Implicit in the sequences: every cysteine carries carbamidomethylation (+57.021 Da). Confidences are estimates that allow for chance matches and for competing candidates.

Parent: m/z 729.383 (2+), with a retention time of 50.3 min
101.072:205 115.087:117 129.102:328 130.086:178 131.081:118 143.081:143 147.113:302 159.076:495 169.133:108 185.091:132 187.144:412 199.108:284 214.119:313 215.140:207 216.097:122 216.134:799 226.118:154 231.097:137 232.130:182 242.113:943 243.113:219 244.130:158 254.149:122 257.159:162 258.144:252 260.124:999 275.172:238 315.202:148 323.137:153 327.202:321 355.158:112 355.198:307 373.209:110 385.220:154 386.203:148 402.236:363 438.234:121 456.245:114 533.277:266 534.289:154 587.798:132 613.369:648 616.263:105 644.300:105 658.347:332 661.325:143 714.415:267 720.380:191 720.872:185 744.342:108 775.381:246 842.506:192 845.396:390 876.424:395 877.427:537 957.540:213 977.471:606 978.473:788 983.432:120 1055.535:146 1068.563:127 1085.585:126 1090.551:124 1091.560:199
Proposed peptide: AATEQDKTPLQQK
Match confidence: 99%
Competing matches: none
Molecular formula: C61H104N18O23
Monoisotopic mass: 1456.7522 Da
Intensity explained: 42%
Organism: Mus musculus
Termini: one end was not made by the enzyme
Order not shown by the fragments: P9-L10
Ion assignments: 147.11 (y1); 275.17 (y2); 613.37 (y5); 714.42 (y6); 842.51 (y7); 957.54 (y8); 1085.59 (y9); 658.35 (y11++); 143.08 (b2); 244.13 (b3); 616.26 (b6); 744.34 (b7); 845.40 (b8); 1055.54 (b10); 129.10 (y1-H2O); 130.09 (y1-NH3); 257.16 (y2-H2O); 258.14 (y2-NH3); 385.22 (y3-H2O); 386.20 (y3-NH3); 1068.56 (y9-NH3); 534.29 (y9-H2O++); 226.12 (b3-H2O); 355.16 (b4-H2O); 115.09 (a2); 216.13 (a3); 720.38 (prec-H2O++); 720.87 (prec-NH3++); 327.20 (int KTP); 101.07 (Imm-Q)

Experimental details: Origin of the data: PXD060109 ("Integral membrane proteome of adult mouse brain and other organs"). Origin (species): Mus musculus. Recorded for this sample: genotype: wild type; material: skeletal muscle; extract: integral membrane fraction (carbonate-extracted); time: adult. Protease for the digest: trypsin.